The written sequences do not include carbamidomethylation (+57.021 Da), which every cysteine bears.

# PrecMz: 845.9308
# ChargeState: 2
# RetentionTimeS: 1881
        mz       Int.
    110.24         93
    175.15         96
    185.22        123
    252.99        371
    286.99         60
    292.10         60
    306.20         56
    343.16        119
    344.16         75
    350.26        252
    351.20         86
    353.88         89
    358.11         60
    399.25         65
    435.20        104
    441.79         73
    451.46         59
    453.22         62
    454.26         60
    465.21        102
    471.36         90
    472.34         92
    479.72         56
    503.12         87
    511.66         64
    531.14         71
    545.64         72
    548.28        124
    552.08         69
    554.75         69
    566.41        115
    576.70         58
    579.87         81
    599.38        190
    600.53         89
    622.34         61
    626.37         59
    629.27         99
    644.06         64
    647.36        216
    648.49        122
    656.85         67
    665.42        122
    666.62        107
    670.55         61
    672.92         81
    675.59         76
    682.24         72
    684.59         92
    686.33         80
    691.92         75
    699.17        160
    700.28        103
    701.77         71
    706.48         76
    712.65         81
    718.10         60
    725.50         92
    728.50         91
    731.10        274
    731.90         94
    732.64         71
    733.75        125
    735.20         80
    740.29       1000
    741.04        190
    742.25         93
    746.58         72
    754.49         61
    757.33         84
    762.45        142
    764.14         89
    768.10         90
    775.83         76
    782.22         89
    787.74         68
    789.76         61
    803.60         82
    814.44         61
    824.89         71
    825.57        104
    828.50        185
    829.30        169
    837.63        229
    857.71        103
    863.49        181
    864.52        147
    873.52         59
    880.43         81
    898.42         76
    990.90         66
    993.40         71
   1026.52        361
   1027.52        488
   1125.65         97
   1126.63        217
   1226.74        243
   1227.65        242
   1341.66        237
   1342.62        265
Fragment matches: y1+ +R (175.15), y3+ +PA (343.16), y4+ +Q (471.36), y5+ +Q (599.38), y6+ +Y (762.45), y7+ +T (863.49), y8+ +Y (1026.52), y9+ +V (1125.65), y10+ +T (1226.74), y11+ +D (1341.66), y12++ +H (740.29), b3+ +IVH (350.26), b4+ +D (465.21), b5+ +T (566.41), b6+ +V (665.42), b7+ +Y (828.50), y4-H2O+ (453.22), b5-H2O+ (548.28), b6-H2O+ (647.36), a2+ (185.22), imm(H) (110.24), b3+ M+1 (351.20), y5+ M+1 (600.53)
Suggested sequence: IVHDTVYTYQQPAR
Confidence: 0.99
PTMs: none; Monoisotopic mass: 1689.8475 Da; Precursor error: -0.2 ppm; Matched intensity: 36%; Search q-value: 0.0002; Precursor neutral mass: 1689.847 Da; Order taken from the database: I1-V2, P12-A13

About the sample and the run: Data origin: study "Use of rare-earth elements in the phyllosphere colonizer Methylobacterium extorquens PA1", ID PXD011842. The biological material was derived from Methylorubrum extorquens PA1. Sample conditions: strain: PA1; material: bacterial cells. Enzymatic digestion was performed using trypsin. Precursors were fragmented using HCD; instrument: Orbitrap Fusion. The fragment scans are low resolution (about ±0.5 m/z).